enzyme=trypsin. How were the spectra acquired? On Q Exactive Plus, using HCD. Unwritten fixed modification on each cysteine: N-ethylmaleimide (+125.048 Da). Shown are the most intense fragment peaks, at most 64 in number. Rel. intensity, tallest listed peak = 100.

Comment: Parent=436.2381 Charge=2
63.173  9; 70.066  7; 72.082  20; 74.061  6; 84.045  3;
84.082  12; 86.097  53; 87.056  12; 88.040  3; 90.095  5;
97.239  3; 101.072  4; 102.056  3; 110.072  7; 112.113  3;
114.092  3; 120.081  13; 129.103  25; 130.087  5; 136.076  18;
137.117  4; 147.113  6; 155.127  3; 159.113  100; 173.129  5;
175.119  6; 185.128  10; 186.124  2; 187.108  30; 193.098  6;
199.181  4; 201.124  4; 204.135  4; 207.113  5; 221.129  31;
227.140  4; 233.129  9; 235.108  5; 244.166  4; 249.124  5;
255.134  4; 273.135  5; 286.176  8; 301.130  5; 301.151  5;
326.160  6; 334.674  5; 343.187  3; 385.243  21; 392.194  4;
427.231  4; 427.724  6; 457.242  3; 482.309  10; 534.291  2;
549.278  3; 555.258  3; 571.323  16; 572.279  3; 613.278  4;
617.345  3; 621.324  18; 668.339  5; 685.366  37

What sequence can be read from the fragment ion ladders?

Precursor record: m/z 436.2381 | charge 2+ | neutral mass 870.462 Da.

Beginning at water plus a proton (19.018), read the y ions from the C-terminus:
y1 185.128: +166.110 = R(+10.01)
y2 286.176: +101.048 = T
y3 385.243: +99.067 = V
y4 571.323: +186.080 = W
y5 685.366: +114.043 = N
Interval from the last y ion to the full peptide (MH+): 186.10 = a gap, perhaps S + V

b ladder as read from the N-terminus, with a proton (1.007) as the base:
b2 187.108: +186.101 = a gap, perhaps S + V
b3 301.151: +114.043 = N

From these steps alone: (186.101 Da)NWVTR[Label:13C(6)15N(4)].

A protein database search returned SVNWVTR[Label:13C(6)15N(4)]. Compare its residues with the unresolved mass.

Gap 186.101 -> SV (186.100)
The peptide's calculated mass is 870.459 Da.

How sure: 98%
What each peak is:
y1 185.13
y2 286.18
y3 385.24
y4 571.32
y5 685.37
y5 2+ 343.19
b2 187.11
b3 301.15
y5-NH3 668.34
y5-NH3 2+ 334.67
a2 159.11
p-H2O 2+ 427.23
p-NH3 2+ 427.72
internal VT-CO 173.13
internal VT 201.12
internal NW-CO 273.14
internal NW 301.13
imm. V 72.08
imm. T 74.06
imm. N 87.06